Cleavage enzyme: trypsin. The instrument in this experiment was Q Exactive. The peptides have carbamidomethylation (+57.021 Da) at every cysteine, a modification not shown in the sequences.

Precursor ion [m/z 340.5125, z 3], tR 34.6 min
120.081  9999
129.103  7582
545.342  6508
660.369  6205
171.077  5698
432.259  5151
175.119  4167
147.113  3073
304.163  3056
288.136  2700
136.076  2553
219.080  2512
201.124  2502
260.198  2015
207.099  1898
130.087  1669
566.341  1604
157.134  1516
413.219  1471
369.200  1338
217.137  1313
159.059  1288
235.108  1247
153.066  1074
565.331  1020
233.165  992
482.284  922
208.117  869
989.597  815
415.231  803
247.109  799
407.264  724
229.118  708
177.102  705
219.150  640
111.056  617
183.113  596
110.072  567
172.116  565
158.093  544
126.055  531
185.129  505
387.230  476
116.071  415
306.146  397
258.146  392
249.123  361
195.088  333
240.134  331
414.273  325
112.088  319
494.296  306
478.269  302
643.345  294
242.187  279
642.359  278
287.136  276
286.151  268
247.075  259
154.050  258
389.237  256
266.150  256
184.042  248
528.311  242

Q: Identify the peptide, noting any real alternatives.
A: DMIDLKER
Confidence in the match: 99%
Alternative assignments: none found

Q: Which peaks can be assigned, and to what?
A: 112.088 [imm. R-NH3], 158.093 [y1-NH3], 175.119 [y1], 208.117 [y3-NH3^2], 219.080 [a2], 247.075 [b2], 286.151 [y2-H2O], 287.136 [y2-NH3], 304.163 [y2], 387.230 [y6^2], 415.231 [y3-NH3], 432.259 [y3], 528.311 [y4-NH3], 545.342 [y4], 642.359 [y5-H2O], 643.345 [y5-NH3], 660.369 [y5]

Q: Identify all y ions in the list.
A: y1, y2, y3, y4, y5 and y6.

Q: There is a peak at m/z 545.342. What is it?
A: The ion observed at m/z 545.342 is y4. It represents the last 4 residues (LKER), charge 1+.